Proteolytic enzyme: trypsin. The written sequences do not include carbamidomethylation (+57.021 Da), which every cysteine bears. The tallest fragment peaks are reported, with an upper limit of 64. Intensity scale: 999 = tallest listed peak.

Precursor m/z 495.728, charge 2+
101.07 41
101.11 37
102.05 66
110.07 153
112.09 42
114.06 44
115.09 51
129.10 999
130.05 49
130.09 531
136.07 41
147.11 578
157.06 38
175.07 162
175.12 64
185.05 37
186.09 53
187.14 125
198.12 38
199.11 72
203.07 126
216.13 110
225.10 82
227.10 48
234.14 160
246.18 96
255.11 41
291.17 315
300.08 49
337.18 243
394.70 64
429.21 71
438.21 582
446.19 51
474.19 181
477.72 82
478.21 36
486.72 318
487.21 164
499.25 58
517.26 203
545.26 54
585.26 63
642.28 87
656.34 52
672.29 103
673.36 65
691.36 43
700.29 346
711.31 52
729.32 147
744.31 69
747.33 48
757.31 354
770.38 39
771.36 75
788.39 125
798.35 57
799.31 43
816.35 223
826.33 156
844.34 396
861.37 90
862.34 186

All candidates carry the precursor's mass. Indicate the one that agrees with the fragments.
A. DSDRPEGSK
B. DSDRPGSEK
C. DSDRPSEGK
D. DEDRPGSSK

Answer: A

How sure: high
Peak assignments: immonium K (101.11), immonium E (102.05), immonium R-NH3 (112.09), y(1)-H2O (129.10), y(1)-NH3 (130.09), y(1) (147.11), a(2) (175.07), b(2)-H2O (185.05), int. PE-CO (199.11), b(2) (203.07), y(2)-H2O (216.13), int. PE (227.10), y(2) (234.14), y(3) (291.17), b(3)-H2O (300.08), y(6)²⁺ (337.18), y(7)²⁺ (394.70), y(8)-H2O²⁺ (429.21), y(8)²⁺ (438.21), b(4) (474.19), precursor-H2O²⁺ (486.72), precursor-NH3²⁺ (487.21), y(5)-H2O (499.25), y(5) (517.26), y(6)-NH3 (656.34), a(6) (672.29), y(6) (673.36), b(6) (700.29), a(7) (729.32), b(7) (757.31), y(7)-H2O (770.38), y(7)-NH3 (771.36), y(7) (788.39), a(8) (816.35), b(8)-H2O (826.33), b(8) (844.34)